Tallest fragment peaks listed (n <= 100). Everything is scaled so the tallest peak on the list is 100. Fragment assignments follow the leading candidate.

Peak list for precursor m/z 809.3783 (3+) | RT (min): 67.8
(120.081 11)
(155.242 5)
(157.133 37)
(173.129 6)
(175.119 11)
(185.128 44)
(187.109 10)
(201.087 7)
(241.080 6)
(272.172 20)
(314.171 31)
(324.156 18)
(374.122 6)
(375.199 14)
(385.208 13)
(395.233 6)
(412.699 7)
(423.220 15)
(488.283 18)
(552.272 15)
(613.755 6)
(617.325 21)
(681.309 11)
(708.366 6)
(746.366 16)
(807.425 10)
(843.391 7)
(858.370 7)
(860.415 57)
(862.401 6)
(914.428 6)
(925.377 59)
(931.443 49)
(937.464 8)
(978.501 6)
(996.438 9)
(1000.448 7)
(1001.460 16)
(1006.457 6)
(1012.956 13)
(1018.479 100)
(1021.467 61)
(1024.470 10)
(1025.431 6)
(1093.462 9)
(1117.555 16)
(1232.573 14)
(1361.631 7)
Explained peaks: y1 at 175.119 | y3 at 375.199 | y4 at 488.283 | y5 at 617.325 | y6 at 746.366 | y7 at 860.415 | y8 at 931.443 | y9 at 1018.479 | y10 at 1117.555 | y11 at 1232.573 | y12 at 1361.631 | y12++ at 681.309 | y18++ at 1021.467 | b2 at 185.128 | b3 at 314.171 | b4 at 385.208 | b8 at 807.425 | y7-NH3 at 843.391 | y8-NH3 at 914.428 | y9-NH3 at 1001.460 | y18-NH3++ at 1012.956 | a2 at 157.133 | internal VS at 187.109 | internal EA at 201.087 | internal PPE at 324.156 | internal EED at 374.122
Ranked matches:
1. ALEAPPEVEEEDVSANEELAER: 0.99
Elemental formula: C101H160N26O43; Calculated monoisotopic mass: 2425.1133 Da; Share of listed intensity explained: 72%; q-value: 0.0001; From protein: Zinc finger (CCCH type), RNA binding motif and serine/arginine rich 1 (Zrsr2-ps1, Q5RK33)

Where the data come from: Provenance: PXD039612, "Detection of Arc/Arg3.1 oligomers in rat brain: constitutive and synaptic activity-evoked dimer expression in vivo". The sample was taken from Rattus norvegicus. Protein cleavage by trypsin. The instrument in this experiment was Orbitrap Exploris 480; ions were fragmented by HCD.